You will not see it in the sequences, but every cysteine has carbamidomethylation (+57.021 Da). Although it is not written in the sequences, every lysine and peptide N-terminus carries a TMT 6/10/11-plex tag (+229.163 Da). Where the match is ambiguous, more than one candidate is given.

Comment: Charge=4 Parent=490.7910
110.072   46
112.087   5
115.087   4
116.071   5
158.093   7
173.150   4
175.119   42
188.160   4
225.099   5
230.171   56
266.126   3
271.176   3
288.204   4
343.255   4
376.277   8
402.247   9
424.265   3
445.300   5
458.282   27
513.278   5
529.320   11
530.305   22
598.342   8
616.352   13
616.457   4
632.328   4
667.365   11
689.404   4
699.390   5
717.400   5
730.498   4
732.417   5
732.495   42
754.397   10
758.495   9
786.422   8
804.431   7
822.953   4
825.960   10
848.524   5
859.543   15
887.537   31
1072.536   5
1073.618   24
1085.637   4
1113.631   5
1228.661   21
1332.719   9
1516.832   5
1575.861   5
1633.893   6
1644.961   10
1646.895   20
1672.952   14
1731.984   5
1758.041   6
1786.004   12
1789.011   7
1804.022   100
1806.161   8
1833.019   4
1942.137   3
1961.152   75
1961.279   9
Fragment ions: R-NH3 immonium at 112.09, y1-NH3 at 158.09, y1 at 175.12, intact tag at 230.17, y2-NH3 at 271.18, y2 at 288.20, y5 2+ at 424.27, a2 at 616.46, a3 at 730.50, y4 at 732.50, b3 at 758.50, int PEDSK at 786.42, a4 at 859.54, b4 at 887.54, y7 at 1073.62, a6 at 1085.64, b6 at 1113.63, b7 at 1228.66, a9 at 1644.96, b9 at 1672.95
Best candidate: GKNEPEDSKLR, 99%
Modifications: only the fixed ones
Chemical formula: C76[13C]12H149N20[15N]3O26
Calculated monoisotopic mass: 1959.1358 Da
Precursor mass error: -0.4 ppm
Taxon: Homo sapiens
Precursor neutral mass: 1959.135 Da
Residues the ladder does not order: G1-N3, P5-E6, S8-K9

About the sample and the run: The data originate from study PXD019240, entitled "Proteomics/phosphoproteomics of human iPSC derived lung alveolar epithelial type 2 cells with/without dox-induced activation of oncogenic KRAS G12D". The sample material stems from Homo sapiens. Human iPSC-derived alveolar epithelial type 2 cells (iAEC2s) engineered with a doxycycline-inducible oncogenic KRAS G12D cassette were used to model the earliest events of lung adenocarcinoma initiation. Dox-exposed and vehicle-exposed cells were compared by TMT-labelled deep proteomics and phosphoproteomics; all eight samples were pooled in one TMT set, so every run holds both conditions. Sample conditions: strain: iPSC line with NKX2-1 GFP and SFTPC tdTomato reporters; material: iPSC-derived alveolar epithelial type 2 cells; genotype: doxycycline-inducible KRAS G12D in AAVS1; extract: whole proteome; tmt mix: doxycycline vs vehicle. Enzyme: trypsin. Spectra were acquired on Q Exactive HF-X. Peaks come from MaxQuant's processed lists, in which most multiply charged fragments are given as 1+.